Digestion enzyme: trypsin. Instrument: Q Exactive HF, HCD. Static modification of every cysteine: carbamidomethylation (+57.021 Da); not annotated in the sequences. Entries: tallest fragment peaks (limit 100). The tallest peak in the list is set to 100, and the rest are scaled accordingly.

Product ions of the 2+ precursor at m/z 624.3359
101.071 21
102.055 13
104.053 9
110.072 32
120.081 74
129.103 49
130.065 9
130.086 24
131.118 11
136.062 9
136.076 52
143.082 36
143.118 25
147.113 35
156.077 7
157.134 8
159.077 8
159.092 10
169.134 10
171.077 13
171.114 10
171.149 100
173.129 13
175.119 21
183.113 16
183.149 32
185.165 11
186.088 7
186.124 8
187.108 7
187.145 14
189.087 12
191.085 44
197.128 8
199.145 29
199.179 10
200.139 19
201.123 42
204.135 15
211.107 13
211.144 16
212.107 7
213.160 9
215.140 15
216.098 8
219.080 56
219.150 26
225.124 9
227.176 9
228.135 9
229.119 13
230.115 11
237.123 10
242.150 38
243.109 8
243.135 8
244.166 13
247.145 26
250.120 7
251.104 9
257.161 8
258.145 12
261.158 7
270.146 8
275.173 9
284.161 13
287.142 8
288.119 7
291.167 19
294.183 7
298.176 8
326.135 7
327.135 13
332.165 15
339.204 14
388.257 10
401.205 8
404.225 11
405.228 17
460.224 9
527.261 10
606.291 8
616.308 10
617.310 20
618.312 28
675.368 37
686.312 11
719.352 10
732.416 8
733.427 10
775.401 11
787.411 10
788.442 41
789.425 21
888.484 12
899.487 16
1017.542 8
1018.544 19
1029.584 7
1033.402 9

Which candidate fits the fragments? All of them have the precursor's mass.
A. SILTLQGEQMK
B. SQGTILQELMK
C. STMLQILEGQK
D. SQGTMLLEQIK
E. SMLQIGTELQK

SMLQIGTELQK, choice E. Ion types: b and y; matched: 2 for A, 2 for B, 3 for C, 3 for D and 9 for E.

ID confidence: 99%
Ions assigned: imm. Q = 101.071, imm. E = 102.055, imm. M = 104.053, y1-H2O = 129.103, y1-NH3 = 130.086, y1 = 147.113, a2 = 191.085, b2 = 219.080, y2-H2O = 257.161, y2-NH3 = 258.145, y2 = 275.173, b3 = 332.165, y3 = 388.257, b4 = 460.224, y6 = 675.368, y7 = 788.442, y8-NH3 = 899.487, y9 = 1029.584